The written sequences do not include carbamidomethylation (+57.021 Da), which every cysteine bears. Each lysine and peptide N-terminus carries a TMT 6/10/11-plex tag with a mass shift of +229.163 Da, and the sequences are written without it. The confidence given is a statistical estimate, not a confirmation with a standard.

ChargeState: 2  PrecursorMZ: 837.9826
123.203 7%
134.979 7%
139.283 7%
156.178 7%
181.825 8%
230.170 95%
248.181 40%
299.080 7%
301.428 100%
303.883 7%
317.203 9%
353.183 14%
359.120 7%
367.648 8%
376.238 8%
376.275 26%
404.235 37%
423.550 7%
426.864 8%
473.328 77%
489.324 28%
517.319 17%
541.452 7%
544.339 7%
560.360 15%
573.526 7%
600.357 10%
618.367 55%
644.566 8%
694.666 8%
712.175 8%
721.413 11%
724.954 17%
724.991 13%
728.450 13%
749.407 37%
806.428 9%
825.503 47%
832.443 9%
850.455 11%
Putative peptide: SSITMTPPASPK
Reliability: near certain
Monoisotopic mass: 1673.9428 Da
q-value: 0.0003
Species: Mus musculus
Observed mass: 1673.951 Da
Residues the ladder does not order: P8-A9
Fragment ions: 230.17 tag ion, 317.20 b1, 353.18 int. PPAS, 376.24 a2, 376.28 y1, 404.24 b2, 473.33 y2, 489.32 a3, 517.32 b3, 560.36 y3, 600.36 b4-H2O, 618.37 b4, 721.41 a5, 728.45 y5, 749.41 b5, 825.50 y6, 832.44 b6-H2O, 850.46 b6

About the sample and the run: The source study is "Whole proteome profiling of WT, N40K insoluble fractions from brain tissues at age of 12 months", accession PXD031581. The sample originates from Mus musculus. Sample conditions: run type: fraction series; material: hippocampus; time: 12 months of age; extract: RIPA-insoluble fraction (8 M urea, 2% SDS); tmt mix: wild type and N40K transgenic; fraction: 15. The peptides result from digestion with trypsin. Fragmentation by HCD; spectra measured on Q Exactive HF.